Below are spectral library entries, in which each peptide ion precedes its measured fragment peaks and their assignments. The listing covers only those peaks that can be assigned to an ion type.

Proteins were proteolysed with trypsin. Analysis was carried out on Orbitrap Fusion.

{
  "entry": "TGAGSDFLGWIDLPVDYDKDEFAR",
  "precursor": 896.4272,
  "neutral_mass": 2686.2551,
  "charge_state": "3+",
  "mz_values": [159.075, 159.091, 230.112, 244.107, 287.135, 312.157, 356.156, 357.191, 393.222, 415.199, 471.183, 472.216, 489.194, 520.242, 522.261, 579.755, 618.252, 636.263, 637.285, 677.817, 721.348, 731.339, 734.360, 749.345, 765.390, 788.358, 791.874, 848.415, 880.417, 890.757, 941.455, 969.966, 974.437, 992.456, 1026.506, 1043.479, 1100.042, 1100.542, 1105.530, 1157.556, 1201.063, 1201.567, 1220.563, 1229.577, 1257.571, 1354.626, 1467.710, 1582.742, 1695.802],
  "intensity_values": [25, 10, 11, 17, 5, 7, 5, 7, 5, 6, 13, 15, 10, 4, 15, 5, 15, 9, 7, 66, 7, 15, 39, 11, 14, 9, 20, 33, 9, 7, 19, 81, 7, 5, 33, 22, 14, 21, 5, 11, 7, 11, 8, 16, 9, 100, 14, 16, 5],
  "assignment": ["b2", "imm. W", "b3", "internal GW", "b4", "internal PVD", "b5-H2O", "internal LGW", "y3", "internal WID", "b6-H2O", "internal GWID", "b6", "internal KDEF", "y4", "y9^2+", "b7-H2O", "b7", "y5", "y11^2+", "a8", "b8-H2O", "y12^2+", "b8", "y6", "b9-H2O", "y13^2+", "y14^2+", "y7", "p-NH3^3+", "y15^2+", "y16^2+", "b10-H2O", "b10", "y17^2+", "y8", "y18^2+", "y18^2+ iso1", "b11", "y19^2+", "y20^2+", "y20^2+ iso1", "b12", "y21^2+", "y10", "y11", "y12", "y13", "y14"]
}
Chance of being right: 99%

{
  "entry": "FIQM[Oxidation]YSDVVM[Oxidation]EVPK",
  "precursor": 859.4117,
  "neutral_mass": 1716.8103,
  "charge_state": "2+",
  "mz_values": [147.113, 226.155, 233.165, 244.165, 261.160, 276.101, 343.234, 376.154, 389.219, 475.223, 536.256, 619.314, 671.323, 699.312, 718.382, 720.332, 729.338, 729.840, 817.447, 932.477, 955.504, 1000.444, 1019.508, 1118.571, 1182.569, 1265.607, 1329.607, 1393.666, 1440.642, 1457.667],
  "intensity_values": [10, 13, 67, 100, 25, 16, 15, 10, 43, 8, 21, 30, 13, 8, 35, 62, 17, 20, 21, 31, 19, 8, 71, 18, 52, 24, 36, 8, 13, 12],
  "assignment": ["y1", "y2-H2O", "a2", "y2", "b2", "internal QM[Oxidation]", "y3", "internal VM[Oxidation]E", "b3", "internal VVM[Oxidation]E", "b4", "y5", "a5", "b5", "y6", "y12-H2O^2+", "y12^2+", "y12^2+ iso1", "y7", "y8", "y9-CH4SO", "b8", "y9", "y10-CH4SO", "y10", "y11-CH4SO", "y11", "y12-CH4SO", "y12-NH3", "y12"]
}
Chance of being right: 99%

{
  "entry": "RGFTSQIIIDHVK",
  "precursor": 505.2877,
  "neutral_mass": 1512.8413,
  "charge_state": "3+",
  "mz_values": [129.102, 171.075, 189.086, 205.096, 330.166, 362.721, 366.176, 383.239, 444.236, 462.246, 465.245, 479.260, 498.267, 531.267, 549.279, 593.341, 611.351, 649.340, 677.336, 724.435, 762.424, 773.389, 790.421, 837.519],
  "intensity_values": [73, 7, 11, 7, 10, 9, 11, 16, 6, 18, 9, 10, 22, 19, 24, 7, 60, 13, 100, 74, 19, 7, 47, 24],
  "assignment": ["y1-H2O", "internal TS-H2O", "internal TS", "internal GF", "b6-H2O^2+", "y6^2+", "internal IDH", "y3", "b4-H2O", "b4", "internal IDHV", "internal IIDH", "y4", "b5-H2O", "b5", "y5-H2O", "y5", "a6", "b6", "y6", "a7", "b7-NH3", "b7", "y7"]
}
Chance of being right: 99%